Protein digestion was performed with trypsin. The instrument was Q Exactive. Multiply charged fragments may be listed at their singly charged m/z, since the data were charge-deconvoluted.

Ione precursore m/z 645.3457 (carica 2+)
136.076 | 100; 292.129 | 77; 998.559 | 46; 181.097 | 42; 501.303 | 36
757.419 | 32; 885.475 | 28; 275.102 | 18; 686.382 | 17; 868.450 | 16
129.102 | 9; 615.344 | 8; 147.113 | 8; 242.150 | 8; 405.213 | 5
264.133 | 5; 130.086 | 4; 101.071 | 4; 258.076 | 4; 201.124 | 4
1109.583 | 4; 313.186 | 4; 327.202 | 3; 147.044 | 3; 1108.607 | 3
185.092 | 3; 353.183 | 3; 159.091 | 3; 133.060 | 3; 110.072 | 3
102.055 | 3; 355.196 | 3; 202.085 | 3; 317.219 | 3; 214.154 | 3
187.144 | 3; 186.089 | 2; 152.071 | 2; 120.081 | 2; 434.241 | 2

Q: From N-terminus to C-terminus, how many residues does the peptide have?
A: Peptide length = 12 residues.

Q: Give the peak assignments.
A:
m/z 147.113: y1 +K
m/z 317.219: y3 +GI
m/z 501.303: y5 +PS
m/z 615.344: y6 +N
m/z 686.382: y7 +A
m/z 757.419: y8 +A
m/z 885.475: y9 +Q
m/z 998.559: y10 +I
m/z 292.129: b2 +YQ
m/z 405.213: b3 +I
m/z 129.102: y1-H2O
m/z 130.086: y1-NH3
m/z 868.450: y9-NH3
m/z 434.241: y9-H2O^2+
m/z 1108.607: y11-H2O
m/z 275.102: b2-NH3
m/z 264.133: a2
m/z 185.092: PS internal
m/z 186.089: AN internal
m/z 214.154: QI-CO internal
m/z 242.150: QI internal
m/z 313.186: IQA internal
m/z 355.196: PSGI internal
m/z 101.071: imm(Q)
m/z 136.076: imm(Y)

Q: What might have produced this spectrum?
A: YQIQAANPSGIK (99%)